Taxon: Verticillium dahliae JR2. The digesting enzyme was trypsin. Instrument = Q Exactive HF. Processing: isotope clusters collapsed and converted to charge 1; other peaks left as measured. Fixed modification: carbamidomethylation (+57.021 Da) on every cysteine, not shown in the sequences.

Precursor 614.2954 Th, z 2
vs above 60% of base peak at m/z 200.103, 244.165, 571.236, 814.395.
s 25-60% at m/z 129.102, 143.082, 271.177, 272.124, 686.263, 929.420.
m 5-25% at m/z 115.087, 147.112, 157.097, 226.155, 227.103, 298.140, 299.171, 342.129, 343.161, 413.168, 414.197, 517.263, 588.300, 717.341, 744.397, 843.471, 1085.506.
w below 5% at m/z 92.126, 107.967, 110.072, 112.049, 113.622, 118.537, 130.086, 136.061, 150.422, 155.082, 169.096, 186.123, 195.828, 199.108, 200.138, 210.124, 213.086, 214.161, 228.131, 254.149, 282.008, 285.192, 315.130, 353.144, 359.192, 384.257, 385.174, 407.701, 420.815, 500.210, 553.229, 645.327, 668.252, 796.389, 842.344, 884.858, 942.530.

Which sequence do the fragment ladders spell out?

The precursor ion at m/z 614.2954 carries charge 2+, so its neutral mass is 1226.576 Da.

For the y series, read from the C-terminus and start from water plus a proton (19.018):
y1 147.112: +128.094 = K
y2 244.165: +97.053 = P
y3 359.192: +115.027 = D
y5 517.263: +158.071 = a gap consistent with A + S, or G + T
y6 588.300: +71.037 = A
y7 717.341: +129.041 = E
y8 814.395: +97.054 = P
y9 929.420: +115.025 = D
y(n) 1085.506: +156.086 = a gap consistent with R, or G + V
Remainder from the last y ion to MH+: 142.08 = perhaps A + A

For the b series, read from the N-terminus and start from a proton (1.007):
b2 143.082: +142.075 = perhaps A + A
b3 200.103: +57.021 = G
b4 299.171: +99.068 = V
b5 414.197: +115.026 = D

Result: (142.075 Da)GVDPEA(158.071 Da)DPK, incomplete where a mass is shown.

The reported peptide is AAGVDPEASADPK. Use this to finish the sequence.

142.075 = AA (calculated 142.074)
158.071 = SA (calculated 158.069)
Its calculated mass is 1226.578 Da, and the precursor gives 1226.576.

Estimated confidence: 0.99
Annotation: {"a2": 115.087, "y1-H2O": 129.102, "y1-NH3": 130.086, "b2": 143.082, "y1": 147.112, "int. GV": 157.097, "int. PE-CO": 199.108, "b3": 200.103, "int. DP": 213.086, "y2-H2O": 226.155, "int. PE": 227.103, "y2": 244.165, "a4": 271.177, "int. GVD": 272.124, "int. PEA": 298.140, "b4": 299.171, "int. DPE": 342.129, "int. AGVD": 343.161, "y3": 359.192, "int. PEAS": 385.174, "y8++": 407.701, "int. DPEA": 413.168, "b5": 414.197, "y5": 517.263, "int. PEASAD": 571.236, "y6": 588.300, "y7": 717.341, "y8-H2O": 796.389, "y8": 814.395, "y9": 929.420, "y11": 1085.506}